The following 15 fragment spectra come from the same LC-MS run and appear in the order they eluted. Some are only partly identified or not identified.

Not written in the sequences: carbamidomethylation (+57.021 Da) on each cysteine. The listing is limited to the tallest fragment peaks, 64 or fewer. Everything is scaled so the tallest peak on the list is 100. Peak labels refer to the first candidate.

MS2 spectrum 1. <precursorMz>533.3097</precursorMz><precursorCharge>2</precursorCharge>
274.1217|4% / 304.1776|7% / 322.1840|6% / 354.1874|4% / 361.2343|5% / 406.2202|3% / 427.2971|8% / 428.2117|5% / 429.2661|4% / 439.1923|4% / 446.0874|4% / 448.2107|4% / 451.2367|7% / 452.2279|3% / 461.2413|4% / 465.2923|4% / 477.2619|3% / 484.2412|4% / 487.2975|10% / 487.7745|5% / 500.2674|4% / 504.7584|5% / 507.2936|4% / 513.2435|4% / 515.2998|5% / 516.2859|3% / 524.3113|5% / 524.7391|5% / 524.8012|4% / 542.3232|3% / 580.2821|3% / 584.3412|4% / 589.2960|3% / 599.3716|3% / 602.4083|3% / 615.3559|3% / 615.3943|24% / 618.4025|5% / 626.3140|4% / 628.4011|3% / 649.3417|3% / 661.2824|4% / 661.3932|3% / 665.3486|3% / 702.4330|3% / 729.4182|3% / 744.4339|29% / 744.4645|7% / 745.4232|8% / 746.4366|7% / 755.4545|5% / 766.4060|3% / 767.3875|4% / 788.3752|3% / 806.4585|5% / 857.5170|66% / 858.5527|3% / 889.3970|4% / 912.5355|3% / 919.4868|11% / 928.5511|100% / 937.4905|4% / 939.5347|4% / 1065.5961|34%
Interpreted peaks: b3-H2O at 304.1776, b3 at 322.1840, y7^2+ at 429.2661, b4 at 451.2367, y4 at 487.2975, prec-H2O^2+ at 524.3113, prec-NH3^2+ at 524.8012, y5 at 615.3943, y6 at 744.4339, y7 at 857.5170, y8 at 928.5511
Top candidate: HAIEKNVVR, 99%

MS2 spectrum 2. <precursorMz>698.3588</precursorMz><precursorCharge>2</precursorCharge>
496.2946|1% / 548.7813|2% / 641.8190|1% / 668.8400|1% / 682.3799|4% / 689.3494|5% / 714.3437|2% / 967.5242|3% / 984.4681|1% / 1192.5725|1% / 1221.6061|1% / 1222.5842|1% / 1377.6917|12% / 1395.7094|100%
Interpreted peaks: y8^2+ at 548.7813, y10^2+ at 641.8190, y5 at 682.3799, prec-H2O^2+ at 689.3494, b6 at 714.3437, y7 at 967.5242, b10 at 1221.6061, prec at 1395.7094
Top candidate: IGEEERWAIHR, 90%

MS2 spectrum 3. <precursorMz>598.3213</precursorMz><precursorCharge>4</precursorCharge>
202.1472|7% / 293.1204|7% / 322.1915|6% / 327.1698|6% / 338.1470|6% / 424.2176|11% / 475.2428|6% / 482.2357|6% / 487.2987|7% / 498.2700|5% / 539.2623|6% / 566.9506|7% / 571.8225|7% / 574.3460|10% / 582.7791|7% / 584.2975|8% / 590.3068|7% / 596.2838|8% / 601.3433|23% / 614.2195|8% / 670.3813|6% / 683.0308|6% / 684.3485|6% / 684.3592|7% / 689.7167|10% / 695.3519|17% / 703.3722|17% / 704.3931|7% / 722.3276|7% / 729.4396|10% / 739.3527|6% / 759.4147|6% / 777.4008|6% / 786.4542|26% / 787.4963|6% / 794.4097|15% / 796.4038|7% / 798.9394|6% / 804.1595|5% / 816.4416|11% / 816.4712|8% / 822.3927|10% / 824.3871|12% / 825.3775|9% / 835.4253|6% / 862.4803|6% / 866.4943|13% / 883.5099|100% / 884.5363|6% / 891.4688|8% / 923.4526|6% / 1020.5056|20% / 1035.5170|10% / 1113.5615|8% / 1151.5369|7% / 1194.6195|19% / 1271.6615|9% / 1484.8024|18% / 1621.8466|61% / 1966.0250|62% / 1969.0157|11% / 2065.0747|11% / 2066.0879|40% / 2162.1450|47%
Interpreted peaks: y4 at 487.2987, y11^2+ at 571.8225, y6 at 601.3433, y7 at 729.4396, y8 at 786.4542, b15-NH3^2+ at 794.4097, y9-NH3 at 866.4943, y9 at 883.5099, b10 at 1020.5056, y14 at 1484.8024, y15 at 1621.8466, y19 at 1966.0250, y20 at 2065.0747, y21 at 2162.1450
Top candidate: N[+0.9840]IPVGSTVHNVEMKPGKGGQLAR, 50%; NIPVGSTVHNVEMKPGKGGQLAR with an M+1 precursor, 30%; NIPVGSTVHN[+0.9840]VEMKPGKGGQLAR, 15%

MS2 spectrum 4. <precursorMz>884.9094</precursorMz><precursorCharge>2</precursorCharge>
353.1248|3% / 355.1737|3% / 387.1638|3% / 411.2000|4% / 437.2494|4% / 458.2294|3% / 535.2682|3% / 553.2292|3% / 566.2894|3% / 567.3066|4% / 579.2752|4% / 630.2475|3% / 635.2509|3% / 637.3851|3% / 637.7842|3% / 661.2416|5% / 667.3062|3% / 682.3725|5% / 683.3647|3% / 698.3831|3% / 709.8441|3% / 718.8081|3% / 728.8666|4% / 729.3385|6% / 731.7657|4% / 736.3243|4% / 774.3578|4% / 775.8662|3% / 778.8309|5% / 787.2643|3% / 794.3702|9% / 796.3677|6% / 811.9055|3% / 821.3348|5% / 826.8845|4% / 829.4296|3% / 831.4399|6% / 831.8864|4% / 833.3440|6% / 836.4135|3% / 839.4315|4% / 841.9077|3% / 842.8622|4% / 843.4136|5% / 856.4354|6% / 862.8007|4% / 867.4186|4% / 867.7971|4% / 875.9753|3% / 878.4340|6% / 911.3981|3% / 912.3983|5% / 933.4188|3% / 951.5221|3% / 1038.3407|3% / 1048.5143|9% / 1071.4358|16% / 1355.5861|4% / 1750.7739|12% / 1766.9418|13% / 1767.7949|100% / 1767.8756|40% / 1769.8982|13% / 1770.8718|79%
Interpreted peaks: y3 at 437.2494, y4 at 566.2894, b7 at 698.3831, b13-NH3^2+ at 736.3243, y13^2+ at 778.8309, b14^2+ at 794.3702, y7 at 911.3981, y8 at 1071.4358, y11 at 1355.5861
Top candidate: VINSGQVCNCAERVY, 85%

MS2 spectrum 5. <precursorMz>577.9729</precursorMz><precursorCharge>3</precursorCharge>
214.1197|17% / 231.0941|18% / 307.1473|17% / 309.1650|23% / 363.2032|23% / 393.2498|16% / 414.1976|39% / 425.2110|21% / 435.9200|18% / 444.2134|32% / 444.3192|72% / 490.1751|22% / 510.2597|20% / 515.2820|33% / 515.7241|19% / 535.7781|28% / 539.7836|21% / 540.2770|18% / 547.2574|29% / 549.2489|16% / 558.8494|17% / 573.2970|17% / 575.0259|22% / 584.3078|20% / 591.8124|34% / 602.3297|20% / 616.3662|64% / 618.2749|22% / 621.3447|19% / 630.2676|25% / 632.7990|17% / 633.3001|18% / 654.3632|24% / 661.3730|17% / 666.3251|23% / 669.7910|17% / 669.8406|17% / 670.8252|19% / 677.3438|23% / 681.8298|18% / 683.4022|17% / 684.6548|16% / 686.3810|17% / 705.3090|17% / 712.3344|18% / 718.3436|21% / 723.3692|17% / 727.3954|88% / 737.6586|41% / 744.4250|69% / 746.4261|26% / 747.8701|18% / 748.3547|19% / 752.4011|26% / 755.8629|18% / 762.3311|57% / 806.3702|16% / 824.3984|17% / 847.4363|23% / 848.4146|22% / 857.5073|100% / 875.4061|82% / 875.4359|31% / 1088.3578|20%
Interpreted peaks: int IQGD at 414.1976, y4 at 444.3192, y6 at 616.3662, b6 at 618.2749, b7 at 705.3090, y7-NH3 at 727.3954, y7 at 744.4250, b8 at 762.3311, y8 at 857.5073, b9 at 875.4061
Top candidate: GTDSKESGIIQGDLIAK, 90%

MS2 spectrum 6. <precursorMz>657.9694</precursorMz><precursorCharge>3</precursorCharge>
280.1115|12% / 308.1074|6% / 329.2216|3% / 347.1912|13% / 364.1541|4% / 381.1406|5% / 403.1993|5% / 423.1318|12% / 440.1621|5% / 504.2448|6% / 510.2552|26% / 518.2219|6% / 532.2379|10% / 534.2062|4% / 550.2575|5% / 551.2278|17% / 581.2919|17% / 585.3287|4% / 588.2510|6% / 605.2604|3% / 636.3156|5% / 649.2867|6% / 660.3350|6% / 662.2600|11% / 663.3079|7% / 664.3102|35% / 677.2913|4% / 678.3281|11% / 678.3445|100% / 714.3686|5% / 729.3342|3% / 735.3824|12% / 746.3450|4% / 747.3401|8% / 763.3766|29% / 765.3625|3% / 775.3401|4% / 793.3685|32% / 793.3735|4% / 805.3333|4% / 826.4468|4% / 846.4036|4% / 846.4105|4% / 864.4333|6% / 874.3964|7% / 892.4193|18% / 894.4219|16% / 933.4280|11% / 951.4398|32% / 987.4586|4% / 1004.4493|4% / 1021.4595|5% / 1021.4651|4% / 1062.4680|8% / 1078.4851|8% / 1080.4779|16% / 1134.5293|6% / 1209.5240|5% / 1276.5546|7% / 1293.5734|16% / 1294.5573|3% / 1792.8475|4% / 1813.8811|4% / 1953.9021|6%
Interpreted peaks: a2 at 280.1115, b2 at 308.1074, y3 at 347.1912, int PAYA at 403.1993, b3 at 423.1318, y4 at 510.2552, int PAYAE at 532.2379, b4-NH3 at 534.2062, b4 at 551.2278, y5 at 581.2919, y11^2+ at 605.2604, a5 at 636.3156, y6-H2O at 660.3350, b5 at 664.3102, y6 at 678.3445, a6 at 735.3824, b6-NH3 at 746.3450, b6 at 763.3766, y7 at 793.3735, b7 at 892.4193, y8 at 894.4219, y9-H2O at 933.4280, y9 at 951.4398, b8 at 1021.4651, y10-H2O at 1062.4680, b9 at 1078.4851, y10 at 1080.4779, y11 at 1209.5240, b11-H2O at 1276.5546, b11 at 1294.5573
Top candidate: CFDKLVEEGTDPAYAEK, 99%

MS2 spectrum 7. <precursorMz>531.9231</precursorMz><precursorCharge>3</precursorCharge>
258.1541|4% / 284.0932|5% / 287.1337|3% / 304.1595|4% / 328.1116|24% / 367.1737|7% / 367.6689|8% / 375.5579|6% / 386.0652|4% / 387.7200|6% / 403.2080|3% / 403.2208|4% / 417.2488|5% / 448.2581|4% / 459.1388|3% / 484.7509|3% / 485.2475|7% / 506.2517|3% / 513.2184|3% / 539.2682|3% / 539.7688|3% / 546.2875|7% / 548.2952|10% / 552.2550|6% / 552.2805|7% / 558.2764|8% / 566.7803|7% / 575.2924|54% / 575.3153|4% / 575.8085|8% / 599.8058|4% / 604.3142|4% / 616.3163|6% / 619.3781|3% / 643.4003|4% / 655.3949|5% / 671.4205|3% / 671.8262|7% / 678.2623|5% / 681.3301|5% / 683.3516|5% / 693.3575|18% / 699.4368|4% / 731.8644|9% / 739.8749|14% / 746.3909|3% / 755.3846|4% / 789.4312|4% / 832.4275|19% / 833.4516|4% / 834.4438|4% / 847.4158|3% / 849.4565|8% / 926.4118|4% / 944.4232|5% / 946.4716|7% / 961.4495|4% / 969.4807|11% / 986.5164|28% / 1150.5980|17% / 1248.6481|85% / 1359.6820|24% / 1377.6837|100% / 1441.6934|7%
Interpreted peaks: y2-NH3 at 287.1337, y2 at 304.1595, b3-H2O at 328.1116, y3 at 417.2488, y7-H2O^2+ at 484.7509, y7-NH3^2+ at 485.2475, y4 at 546.2875, y8-NH3^2+ at 566.7803, y8^2+ at 575.2924, y9-NH3^2+ at 616.3163, y5 at 693.3575, y11^2+ at 739.8749, y6-NH3 at 832.4275, y6 at 849.4565, y7-NH3 at 969.4807, y7 at 986.5164, y9 at 1248.6481, y10-H2O at 1359.6820, y10 at 1377.6837
Top candidate: DTEVYHRFEIER, 99%

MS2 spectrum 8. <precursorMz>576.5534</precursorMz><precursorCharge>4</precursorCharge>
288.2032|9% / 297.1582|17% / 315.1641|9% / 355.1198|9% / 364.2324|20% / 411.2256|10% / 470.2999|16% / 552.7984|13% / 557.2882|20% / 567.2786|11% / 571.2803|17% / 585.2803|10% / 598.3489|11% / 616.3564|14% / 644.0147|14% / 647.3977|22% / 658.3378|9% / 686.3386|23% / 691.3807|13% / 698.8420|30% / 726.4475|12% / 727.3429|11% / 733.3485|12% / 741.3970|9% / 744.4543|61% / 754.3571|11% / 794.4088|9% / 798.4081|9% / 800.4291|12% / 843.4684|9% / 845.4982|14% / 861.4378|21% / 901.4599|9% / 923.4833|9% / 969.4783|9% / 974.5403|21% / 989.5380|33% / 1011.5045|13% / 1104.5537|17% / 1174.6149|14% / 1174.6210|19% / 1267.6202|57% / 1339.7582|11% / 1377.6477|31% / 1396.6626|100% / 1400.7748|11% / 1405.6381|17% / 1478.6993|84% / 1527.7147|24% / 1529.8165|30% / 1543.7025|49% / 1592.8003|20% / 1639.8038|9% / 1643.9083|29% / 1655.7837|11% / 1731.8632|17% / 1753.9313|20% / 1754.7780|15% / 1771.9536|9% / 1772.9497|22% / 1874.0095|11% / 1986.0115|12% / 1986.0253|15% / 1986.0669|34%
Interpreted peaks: y5 at 647.3977, y6 at 744.4543, y7 at 845.4982, y8 at 974.5403, y10 at 1174.6210, y14 at 1643.9083, y15 at 1772.9497, y18 at 1986.0669
Top candidate: STEGGVEIEKVAEETPHLIHK, 90%

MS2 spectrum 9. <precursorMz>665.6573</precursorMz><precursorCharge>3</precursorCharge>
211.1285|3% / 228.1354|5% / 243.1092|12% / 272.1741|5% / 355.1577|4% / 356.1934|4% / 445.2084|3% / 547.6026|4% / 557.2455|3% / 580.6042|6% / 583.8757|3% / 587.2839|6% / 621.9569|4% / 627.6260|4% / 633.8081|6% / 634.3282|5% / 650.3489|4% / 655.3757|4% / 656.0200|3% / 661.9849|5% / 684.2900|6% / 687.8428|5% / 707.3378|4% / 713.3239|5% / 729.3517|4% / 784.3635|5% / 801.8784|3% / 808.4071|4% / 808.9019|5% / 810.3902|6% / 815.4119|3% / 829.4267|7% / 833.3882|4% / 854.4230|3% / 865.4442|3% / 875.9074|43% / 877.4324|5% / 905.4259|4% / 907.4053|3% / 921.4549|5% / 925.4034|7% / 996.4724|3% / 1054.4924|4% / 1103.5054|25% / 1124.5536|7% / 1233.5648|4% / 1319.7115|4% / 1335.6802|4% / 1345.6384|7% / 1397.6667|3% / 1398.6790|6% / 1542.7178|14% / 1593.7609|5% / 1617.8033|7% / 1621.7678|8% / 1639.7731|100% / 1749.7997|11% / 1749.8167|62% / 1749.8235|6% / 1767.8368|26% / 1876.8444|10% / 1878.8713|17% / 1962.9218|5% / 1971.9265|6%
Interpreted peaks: b2 at 228.1354, y2 at 243.1092, b3 at 356.1934, int PEFA at 445.2084, int PEFAAA at 587.2839, y12^2+ at 633.8081, y13^2+ at 707.3378, b6 at 729.3517, y7 at 810.3902, y16-NH3^2+ at 875.9074, y8-H2O at 907.4053, y8 at 925.4034, y10 at 1124.5536, y14 at 1542.7178, y15-H2O at 1621.7678, y15 at 1639.7731, y16-H2O at 1749.8235, y16 at 1767.8368, y17-NH3 at 1878.8713
Top candidate: VQQPEFAAAKDGYTFVSH, 99%

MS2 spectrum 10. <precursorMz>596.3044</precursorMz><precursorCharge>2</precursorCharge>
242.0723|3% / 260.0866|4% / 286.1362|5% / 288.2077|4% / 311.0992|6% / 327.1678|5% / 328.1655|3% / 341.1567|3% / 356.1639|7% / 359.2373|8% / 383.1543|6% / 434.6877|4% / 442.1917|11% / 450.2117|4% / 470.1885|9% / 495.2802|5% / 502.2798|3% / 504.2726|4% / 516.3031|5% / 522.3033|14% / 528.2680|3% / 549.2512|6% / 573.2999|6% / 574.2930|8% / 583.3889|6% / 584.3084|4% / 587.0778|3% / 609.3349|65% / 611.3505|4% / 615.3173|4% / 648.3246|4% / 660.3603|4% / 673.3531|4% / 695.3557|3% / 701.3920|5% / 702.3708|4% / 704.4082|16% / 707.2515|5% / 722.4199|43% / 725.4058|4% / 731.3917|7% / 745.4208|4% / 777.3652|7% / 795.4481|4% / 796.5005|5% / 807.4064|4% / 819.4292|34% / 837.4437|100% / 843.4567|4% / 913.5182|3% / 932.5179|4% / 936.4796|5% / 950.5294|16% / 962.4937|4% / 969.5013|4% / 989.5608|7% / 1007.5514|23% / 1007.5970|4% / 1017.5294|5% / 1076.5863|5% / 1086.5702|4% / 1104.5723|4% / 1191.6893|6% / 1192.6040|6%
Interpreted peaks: no assignments
Top candidate: unassigned

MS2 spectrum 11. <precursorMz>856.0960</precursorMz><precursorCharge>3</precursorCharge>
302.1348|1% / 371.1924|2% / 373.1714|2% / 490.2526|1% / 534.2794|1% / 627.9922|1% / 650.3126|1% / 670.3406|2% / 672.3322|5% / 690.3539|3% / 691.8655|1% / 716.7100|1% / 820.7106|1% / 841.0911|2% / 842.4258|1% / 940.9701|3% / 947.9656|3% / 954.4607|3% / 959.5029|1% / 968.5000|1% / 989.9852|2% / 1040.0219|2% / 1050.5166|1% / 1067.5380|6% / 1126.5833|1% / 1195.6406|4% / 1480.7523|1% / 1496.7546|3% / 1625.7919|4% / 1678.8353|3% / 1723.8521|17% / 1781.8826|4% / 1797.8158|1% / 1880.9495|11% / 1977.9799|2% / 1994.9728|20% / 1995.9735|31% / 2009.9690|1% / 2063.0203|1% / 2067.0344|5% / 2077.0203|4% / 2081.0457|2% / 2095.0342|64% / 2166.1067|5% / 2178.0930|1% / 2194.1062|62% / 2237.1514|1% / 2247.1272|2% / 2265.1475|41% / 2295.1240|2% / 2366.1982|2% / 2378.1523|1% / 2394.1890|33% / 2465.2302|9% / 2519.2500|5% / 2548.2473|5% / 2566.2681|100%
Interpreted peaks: b4 at 371.1924, y20-H2O^2+ at 1040.0219, b21 at 2178.0930, y22 at 2295.1240, prec at 2566.2681
Top candidate: GVDVVAYANQDLVYSDLAAGRLDAA, 35%; LSGELPSPLNPPPGCAFNARCRR, 20%
The fragments do not clearly separate these candidates.

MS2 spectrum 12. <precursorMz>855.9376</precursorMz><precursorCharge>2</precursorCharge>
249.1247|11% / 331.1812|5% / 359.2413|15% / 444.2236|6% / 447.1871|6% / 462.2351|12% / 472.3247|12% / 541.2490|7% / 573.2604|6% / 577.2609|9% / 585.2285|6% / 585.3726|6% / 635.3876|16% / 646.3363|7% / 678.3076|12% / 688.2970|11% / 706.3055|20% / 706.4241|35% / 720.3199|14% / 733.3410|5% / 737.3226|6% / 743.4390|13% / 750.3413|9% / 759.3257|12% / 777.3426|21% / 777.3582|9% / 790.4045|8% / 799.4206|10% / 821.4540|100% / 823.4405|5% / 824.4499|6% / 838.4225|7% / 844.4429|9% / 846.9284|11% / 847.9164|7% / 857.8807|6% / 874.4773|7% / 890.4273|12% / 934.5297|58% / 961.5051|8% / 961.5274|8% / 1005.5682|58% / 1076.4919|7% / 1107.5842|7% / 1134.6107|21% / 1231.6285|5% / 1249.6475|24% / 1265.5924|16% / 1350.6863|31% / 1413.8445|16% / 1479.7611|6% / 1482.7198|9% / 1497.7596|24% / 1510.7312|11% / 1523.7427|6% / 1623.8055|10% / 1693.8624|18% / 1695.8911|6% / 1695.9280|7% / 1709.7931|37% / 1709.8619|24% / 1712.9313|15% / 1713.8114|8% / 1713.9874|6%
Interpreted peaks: int FT at 249.1247, y3 at 359.2413, b5-H2O at 444.2236, b5 at 462.2351, y4 at 472.3247, b6 at 577.2609, y5 at 635.3876, a7 at 678.3076, b7-H2O at 688.2970, b7 at 706.3055, y6 at 706.4241, b8-H2O at 759.3257, b8 at 777.3426, y14-NH3^2+ at 790.4045, y7 at 821.4540, prec-H2O^2+ at 846.9284, b9 at 890.4273, y8 at 934.5297, y9 at 1005.5682, b11 at 1076.4919, y10 at 1134.6107, y11-H2O at 1231.6285, y11 at 1249.6475, y12 at 1350.6863, y13-H2O at 1479.7611, y13 at 1497.7596
Top candidate: GGVFTDEAIDAYIALR, 99%

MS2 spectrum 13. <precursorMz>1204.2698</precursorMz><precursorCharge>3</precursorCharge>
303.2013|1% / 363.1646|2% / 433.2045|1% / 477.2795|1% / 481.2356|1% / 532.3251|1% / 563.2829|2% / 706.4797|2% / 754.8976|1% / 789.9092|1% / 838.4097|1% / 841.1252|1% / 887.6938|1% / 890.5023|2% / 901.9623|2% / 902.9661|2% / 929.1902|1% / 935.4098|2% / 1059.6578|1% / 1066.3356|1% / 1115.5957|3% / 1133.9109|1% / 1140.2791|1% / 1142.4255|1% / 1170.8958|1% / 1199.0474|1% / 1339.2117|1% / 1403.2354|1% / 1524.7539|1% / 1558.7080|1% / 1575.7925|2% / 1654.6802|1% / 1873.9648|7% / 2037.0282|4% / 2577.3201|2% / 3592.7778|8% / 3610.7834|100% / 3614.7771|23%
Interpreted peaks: y3 at 303.2013, b3 at 363.1646, b5 at 563.2829, y16^2+ at 901.9623, b8 at 935.4098, y27^2+ at 1524.7539, y17 at 1873.9648, y18 at 2037.0282, y23 at 2577.3201, prec at 3610.7834
Top candidate: NTFLSEDQVDQLALYAPQATVNRIDNYEVVGK, 90%

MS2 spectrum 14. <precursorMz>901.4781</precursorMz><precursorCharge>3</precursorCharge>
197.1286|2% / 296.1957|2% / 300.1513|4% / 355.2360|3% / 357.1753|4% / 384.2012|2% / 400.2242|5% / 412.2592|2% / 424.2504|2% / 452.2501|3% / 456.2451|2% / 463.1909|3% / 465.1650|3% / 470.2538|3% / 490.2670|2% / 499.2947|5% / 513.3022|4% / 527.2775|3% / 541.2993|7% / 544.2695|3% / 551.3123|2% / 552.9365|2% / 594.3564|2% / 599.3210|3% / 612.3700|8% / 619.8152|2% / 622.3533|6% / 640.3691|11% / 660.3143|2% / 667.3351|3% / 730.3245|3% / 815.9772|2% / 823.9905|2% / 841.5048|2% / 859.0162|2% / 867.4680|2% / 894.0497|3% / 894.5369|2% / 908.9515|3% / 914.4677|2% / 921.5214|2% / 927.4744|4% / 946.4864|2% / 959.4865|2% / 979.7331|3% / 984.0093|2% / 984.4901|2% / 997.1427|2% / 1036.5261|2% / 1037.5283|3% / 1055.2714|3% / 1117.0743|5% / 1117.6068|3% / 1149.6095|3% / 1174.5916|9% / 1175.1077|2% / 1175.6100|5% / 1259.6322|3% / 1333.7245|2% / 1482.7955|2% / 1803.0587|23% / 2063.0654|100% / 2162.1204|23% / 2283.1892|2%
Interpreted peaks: int VP at 197.1286, int LDA at 300.1513, b4 at 355.2360, int GLDA at 357.1753, b5-H2O at 452.2501, b5 at 470.2538, a6 at 513.3022, b6 at 541.2993, a7 at 612.3700, b7-H2O at 622.3533, b7 at 640.3691, y8 at 921.5214, y9 at 1036.5261, y9 isotope at 1037.5283, y21^2+ at 1117.0743, y10 at 1149.6095, y22^2+ at 1174.5916, y12 at 1333.7245, y19 at 2063.0654, y20 at 2162.1204
Top candidate: ALGLDAVPIEGFDAAILDAEFGLKEK, 90%

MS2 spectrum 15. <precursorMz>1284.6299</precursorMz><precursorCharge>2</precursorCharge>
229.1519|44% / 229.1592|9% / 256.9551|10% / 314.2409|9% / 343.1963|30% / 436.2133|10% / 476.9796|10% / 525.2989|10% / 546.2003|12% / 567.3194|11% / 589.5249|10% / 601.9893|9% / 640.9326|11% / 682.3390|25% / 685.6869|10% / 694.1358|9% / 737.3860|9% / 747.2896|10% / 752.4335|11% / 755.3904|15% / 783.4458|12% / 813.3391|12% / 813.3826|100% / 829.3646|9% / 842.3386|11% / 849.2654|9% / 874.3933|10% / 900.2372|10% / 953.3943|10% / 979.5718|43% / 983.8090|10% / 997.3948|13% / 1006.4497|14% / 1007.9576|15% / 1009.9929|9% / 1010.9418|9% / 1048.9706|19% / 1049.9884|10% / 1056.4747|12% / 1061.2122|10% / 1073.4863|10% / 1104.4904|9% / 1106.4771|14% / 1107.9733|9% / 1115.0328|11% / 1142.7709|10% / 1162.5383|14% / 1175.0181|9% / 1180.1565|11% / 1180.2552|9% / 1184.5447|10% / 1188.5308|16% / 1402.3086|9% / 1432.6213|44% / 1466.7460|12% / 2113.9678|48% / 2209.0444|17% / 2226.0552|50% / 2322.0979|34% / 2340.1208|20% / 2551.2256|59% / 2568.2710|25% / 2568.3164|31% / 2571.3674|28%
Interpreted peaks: y2 at 229.1519, y3 at 343.1963, b5 at 567.3194, b6 at 682.3390, y7 at 783.4458, b7 at 813.3826, y9 at 979.5718, b9-NH3 at 1056.4747, b9 at 1073.4863, b10 at 1188.5308, y19-NH3 at 2113.9678, b20-NH3 at 2209.0444, b20 at 2226.0552, b21-H2O at 2322.0979, b21 at 2340.1208
Top candidate: INPIEDMPYDENGTPVDIVLNPL, 90%

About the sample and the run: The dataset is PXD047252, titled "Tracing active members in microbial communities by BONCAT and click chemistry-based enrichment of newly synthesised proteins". Species listed for the study: Saccharomyces cerevisiae and Escherichia coli str. K-12 substr. W3110. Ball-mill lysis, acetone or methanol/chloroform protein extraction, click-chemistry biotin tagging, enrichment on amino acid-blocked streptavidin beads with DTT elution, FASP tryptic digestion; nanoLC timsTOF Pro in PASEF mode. Sample details: extract: newly synthesised protein eluate (amino acid-blocked streptavidin beads). The digesting enzyme was trypsin. What were the spectra measured on? Bruker Daltonics timsTOF series.